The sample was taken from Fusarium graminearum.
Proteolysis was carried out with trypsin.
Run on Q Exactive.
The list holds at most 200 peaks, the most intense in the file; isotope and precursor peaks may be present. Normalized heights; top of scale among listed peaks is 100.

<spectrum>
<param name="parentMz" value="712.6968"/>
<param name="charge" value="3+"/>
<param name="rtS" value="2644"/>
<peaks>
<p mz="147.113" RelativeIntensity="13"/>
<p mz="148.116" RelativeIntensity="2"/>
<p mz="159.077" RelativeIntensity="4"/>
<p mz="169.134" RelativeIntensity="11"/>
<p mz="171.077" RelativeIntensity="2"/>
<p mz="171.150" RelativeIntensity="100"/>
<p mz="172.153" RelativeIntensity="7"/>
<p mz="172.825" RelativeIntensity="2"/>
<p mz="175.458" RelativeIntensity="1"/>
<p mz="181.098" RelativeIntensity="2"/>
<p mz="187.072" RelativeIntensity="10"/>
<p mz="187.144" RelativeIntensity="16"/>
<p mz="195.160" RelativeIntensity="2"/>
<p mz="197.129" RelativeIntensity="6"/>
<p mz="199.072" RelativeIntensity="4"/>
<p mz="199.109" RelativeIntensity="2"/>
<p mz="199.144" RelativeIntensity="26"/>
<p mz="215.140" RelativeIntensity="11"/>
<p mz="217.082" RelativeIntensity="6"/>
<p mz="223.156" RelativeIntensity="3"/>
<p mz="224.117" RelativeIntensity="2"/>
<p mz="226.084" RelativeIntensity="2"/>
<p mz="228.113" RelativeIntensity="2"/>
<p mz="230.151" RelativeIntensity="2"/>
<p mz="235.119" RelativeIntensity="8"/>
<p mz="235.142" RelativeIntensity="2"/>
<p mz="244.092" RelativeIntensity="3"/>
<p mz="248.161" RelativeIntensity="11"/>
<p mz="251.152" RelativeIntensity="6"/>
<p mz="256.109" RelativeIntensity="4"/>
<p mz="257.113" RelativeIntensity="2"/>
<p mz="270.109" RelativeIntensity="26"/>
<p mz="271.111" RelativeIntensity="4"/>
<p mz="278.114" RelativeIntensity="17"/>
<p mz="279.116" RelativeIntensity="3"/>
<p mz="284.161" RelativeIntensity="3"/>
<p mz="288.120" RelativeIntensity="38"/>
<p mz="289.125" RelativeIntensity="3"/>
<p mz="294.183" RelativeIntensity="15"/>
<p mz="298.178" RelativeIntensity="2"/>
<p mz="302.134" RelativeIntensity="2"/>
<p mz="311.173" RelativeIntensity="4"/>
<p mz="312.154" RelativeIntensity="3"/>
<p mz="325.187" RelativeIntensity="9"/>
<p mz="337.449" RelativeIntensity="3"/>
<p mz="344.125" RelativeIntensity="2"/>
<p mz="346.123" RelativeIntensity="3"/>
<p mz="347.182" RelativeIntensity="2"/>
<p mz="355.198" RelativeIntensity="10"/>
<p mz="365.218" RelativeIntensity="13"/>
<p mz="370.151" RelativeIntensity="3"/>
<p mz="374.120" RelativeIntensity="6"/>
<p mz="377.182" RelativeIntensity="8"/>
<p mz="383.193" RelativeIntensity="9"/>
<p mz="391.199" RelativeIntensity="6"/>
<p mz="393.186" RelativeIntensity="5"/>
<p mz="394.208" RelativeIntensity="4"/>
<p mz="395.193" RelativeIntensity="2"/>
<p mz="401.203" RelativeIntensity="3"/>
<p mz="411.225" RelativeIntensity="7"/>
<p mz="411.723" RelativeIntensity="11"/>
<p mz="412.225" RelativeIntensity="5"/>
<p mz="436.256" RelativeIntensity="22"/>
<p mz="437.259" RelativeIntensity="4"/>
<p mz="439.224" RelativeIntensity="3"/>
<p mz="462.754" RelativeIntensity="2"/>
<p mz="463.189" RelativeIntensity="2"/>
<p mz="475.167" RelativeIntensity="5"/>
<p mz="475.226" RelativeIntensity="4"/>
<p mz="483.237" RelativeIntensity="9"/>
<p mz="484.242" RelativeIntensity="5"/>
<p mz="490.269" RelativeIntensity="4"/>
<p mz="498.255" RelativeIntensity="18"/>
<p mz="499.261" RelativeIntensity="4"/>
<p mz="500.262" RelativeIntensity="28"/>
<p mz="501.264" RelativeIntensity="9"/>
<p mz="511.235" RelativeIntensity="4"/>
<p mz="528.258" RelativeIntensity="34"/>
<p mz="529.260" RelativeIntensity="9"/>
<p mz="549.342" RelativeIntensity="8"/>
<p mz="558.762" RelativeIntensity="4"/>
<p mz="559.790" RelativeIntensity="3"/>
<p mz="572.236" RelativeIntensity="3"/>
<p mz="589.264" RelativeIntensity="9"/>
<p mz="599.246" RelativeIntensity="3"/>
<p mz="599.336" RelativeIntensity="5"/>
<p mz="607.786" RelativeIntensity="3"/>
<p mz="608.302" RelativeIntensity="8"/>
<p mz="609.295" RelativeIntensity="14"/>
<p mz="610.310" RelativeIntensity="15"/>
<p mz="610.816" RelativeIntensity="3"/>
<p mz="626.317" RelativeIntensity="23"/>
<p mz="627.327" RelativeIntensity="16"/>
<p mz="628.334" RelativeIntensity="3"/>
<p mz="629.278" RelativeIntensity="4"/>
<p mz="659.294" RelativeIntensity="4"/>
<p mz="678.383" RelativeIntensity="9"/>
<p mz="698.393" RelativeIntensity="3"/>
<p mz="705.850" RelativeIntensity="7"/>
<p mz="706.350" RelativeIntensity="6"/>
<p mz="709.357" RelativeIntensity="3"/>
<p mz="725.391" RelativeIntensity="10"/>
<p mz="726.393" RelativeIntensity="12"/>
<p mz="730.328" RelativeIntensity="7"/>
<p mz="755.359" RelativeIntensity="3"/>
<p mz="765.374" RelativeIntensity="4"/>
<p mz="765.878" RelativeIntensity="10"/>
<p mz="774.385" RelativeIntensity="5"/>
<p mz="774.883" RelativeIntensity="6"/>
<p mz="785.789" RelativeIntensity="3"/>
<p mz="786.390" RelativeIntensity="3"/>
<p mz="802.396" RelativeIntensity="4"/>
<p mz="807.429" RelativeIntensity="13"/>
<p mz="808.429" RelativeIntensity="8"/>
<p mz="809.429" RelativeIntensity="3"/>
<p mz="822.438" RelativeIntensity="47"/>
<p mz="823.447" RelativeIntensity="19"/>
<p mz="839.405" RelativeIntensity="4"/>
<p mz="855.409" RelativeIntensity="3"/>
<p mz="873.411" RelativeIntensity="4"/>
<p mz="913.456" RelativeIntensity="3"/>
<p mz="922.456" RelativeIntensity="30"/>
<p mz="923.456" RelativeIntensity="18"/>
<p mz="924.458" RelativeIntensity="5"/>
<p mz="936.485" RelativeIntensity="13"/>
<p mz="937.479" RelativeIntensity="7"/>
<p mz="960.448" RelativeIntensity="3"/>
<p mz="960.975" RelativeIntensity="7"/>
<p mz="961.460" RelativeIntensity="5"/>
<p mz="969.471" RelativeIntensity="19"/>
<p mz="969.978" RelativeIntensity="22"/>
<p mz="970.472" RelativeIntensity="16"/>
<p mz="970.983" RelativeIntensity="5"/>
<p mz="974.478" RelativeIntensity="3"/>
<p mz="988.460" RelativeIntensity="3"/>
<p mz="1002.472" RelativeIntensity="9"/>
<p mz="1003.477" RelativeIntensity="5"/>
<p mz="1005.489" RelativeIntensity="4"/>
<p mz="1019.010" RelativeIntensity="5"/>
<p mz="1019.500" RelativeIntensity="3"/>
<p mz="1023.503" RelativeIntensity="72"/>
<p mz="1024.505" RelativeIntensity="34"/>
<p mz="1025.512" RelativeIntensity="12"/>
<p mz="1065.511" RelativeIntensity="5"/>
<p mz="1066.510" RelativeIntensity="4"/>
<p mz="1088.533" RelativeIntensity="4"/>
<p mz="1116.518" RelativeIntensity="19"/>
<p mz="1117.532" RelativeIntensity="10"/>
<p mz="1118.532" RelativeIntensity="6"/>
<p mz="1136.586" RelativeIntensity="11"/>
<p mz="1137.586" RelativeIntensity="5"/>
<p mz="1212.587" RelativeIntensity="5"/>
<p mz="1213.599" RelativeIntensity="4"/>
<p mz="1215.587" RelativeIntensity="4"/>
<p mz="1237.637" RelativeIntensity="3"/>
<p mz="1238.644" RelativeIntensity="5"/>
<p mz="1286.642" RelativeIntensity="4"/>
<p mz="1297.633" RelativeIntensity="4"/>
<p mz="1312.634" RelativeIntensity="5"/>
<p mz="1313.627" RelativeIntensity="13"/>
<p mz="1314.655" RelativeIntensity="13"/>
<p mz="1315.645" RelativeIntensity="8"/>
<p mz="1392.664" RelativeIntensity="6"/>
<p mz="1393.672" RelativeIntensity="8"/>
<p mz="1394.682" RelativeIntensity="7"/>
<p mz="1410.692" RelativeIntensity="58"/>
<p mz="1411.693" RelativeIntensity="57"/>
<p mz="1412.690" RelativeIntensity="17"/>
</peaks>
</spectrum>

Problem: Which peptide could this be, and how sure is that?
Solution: VVYNLHPTFENPVQSYTK
Probability correct: 0.99

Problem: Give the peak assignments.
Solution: 147.11 y1 +K, 248.16 y2 +T, 411.23 y3 +Y, 498.26 y4 +S, 626.32 y5 +Q, 725.39 y6 +V, 822.44 y7 +P, 411.72 y7^2, 936.49 y8 +N, 1065.51 y9 +E, 1212.59 y10 +F, 1313.63 y11 +T, 1410.69 y12 +P, 705.85 y12^2, 774.39 y13^2 +H, 969.47 y16^2 +YNL, 1019.01 y17^2 +V, 199.14 b2 +VV, 726.39 b6, 462.75 b8^2 +PT, 1314.66 b11 +FEN, 230.15 y2-H2O, 608.30 y5-H2O, 609.30 y5-NH3, 1392.66 y12-H2O, 765.37 y13-H2O^2, 765.88 y13-NH3^2, 960.98 y16-NH3^2, 709.36 b6-NH3, 1297.63 b11-NH3, 1393.67 b12-H2O, 171.15 a2, 169.13 int(PV-CO), 181.10 int(PT-H2O), 197.13 int(PV), 199.11 int(PT), 223.16 int(LH-CO), 226.08 int(EN-H2O), 235.12 int(HP), 244.09 int(EN), 251.15 int(LH), 278.11 int(YN), 311.17 int(NPV), 325.19 int(PVQ), 377.18 int(VYN), 391.20 int(YNL), 483.24 int(HPTF), 490.27 int(VYNL), 528.26 int(YNLH), 589.26 int(PTFEN), 148.12 y1+i, 172.15 a2+i, 279.12 int(YN)+i, 412.23 y7^2+i, 484.24 int(HPTF)+i, 499.26 y4+i, 529.26 int(YNLH)+i, 706.35 y12^2+i, 774.88 y13^2+i, 823.45 y7+i, 969.98 y16^2+i, 970.47 y16^2+2i, 1066.51 y9+i, 1213.60 y10+i, 1394.68 b12-H2O+i, 1411.69 y12+i, 1412.69 y12+2i